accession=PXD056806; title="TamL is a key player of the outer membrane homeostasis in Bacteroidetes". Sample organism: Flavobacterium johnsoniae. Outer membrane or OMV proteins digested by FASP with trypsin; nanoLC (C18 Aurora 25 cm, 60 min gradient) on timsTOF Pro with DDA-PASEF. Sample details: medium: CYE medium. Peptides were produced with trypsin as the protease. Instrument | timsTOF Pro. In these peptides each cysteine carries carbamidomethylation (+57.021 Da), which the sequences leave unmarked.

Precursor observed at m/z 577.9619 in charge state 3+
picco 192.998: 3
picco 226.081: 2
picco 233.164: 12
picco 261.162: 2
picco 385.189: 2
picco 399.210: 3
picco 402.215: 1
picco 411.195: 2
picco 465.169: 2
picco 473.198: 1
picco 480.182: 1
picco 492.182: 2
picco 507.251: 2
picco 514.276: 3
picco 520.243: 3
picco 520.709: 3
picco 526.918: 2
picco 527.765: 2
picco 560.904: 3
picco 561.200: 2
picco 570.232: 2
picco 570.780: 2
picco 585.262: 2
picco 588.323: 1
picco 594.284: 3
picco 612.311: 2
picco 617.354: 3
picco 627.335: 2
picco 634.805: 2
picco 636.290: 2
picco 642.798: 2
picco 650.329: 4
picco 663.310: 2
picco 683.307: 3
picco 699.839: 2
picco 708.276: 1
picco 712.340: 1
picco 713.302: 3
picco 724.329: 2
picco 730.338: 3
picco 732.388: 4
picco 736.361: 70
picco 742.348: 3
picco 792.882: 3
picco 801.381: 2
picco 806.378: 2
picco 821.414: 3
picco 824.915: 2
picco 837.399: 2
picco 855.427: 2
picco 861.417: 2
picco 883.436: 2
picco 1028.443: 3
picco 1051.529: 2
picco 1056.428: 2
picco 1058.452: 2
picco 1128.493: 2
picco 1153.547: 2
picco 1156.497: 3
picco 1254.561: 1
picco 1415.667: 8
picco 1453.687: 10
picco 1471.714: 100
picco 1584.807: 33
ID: FLGDRPANEDNSVVAK [90%]
PTMs: none | Calculated monoisotopic mass: 1730.8588 Da | Precursor mass error: +2.9 ppm | Bonds covered: 7 of 15 | Order taken from the database: G3-D4, R5-N8, N11-V13, V14-K16
Explained peaks:
  617.354 y6
  732.388 y7
  861.417 y8
  650.329 y12 2+
  1471.714 y14
  736.361 y14 2+
  1584.807 y15
  261.162 b2
  1415.667 b13
  1453.687 y14-H2O
  233.164 a2